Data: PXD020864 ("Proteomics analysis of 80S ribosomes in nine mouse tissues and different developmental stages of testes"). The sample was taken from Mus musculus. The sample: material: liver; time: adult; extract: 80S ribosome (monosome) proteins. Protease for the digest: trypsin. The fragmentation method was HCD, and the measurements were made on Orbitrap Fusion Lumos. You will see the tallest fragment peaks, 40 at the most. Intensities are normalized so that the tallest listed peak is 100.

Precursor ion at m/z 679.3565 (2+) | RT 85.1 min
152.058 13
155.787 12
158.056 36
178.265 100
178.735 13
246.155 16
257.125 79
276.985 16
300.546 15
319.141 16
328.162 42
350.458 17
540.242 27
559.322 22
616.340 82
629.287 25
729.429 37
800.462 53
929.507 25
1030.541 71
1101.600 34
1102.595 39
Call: (carb)-NVATEALGALEAR, probability 90%
Modified residues: carbamylation on the N-terminus
Molecular formula: C56H96N18O21
Theoretical neutral mass: 1356.6997 Da
Explained intensity: 75%
Fragment ions: 616.340 -> y6, 257.125 -> b2, 1030.541 -> y10, 800.462 -> y8, 328.162 -> b3, 1102.595 -> y11+i, 729.429 -> y7, 158.056 -> b1, 1101.600 -> y11, 540.242 -> b5-H2O, 929.507 -> y9, 629.287 -> b6, 559.322 -> y5, 246.155 -> y2